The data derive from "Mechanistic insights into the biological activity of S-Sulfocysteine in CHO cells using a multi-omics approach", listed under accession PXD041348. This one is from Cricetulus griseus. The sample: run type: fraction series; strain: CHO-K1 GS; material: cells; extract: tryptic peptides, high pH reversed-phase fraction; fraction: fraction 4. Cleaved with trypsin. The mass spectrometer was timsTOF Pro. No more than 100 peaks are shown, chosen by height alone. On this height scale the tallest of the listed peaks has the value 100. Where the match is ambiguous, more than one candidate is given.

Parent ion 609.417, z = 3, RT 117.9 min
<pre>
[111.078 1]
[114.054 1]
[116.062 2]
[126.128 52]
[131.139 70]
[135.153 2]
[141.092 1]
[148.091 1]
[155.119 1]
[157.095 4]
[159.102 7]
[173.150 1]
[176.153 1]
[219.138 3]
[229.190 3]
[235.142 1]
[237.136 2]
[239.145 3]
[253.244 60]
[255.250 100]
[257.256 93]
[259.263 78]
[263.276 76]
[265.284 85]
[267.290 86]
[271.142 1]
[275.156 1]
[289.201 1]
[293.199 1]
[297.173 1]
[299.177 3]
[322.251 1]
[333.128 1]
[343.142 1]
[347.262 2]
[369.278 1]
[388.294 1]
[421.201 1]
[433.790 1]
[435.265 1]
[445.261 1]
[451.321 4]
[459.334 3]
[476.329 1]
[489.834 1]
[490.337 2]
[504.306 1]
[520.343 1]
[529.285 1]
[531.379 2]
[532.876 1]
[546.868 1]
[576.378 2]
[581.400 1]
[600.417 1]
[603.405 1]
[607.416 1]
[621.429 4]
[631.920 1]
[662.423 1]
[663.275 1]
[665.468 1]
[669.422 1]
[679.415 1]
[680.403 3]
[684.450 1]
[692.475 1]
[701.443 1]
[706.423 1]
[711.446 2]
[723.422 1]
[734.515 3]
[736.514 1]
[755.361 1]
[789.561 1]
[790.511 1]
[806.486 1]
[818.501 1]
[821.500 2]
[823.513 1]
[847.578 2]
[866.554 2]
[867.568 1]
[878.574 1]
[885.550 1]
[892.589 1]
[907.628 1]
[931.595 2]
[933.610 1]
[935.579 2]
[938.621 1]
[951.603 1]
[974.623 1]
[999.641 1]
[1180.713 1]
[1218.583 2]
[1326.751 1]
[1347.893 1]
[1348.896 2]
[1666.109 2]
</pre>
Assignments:
  451.321 y1+
  621.429 y3+
  734.515 y4+
  847.578 y5+
  866.554 b2+
  433.790 b2++
  546.868 b4++
  603.405 b5++
  631.920 b6++
  126.128 reporter
  131.139 reporter
  135.153 reporter
Peptide call: (tmtpro)-K(tmtpro)EILLGLK(tmtpro)
Match confidence: 90%
Chemical formula: C67[13C]21H155N13[15N]6O20 | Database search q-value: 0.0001 | Protein: glutamine--fructose-6-phosphate transaminase (isomerizing) (LOC113839031, A0A9J7K3R0) | Residues whose order the peaks leave open: K1-E2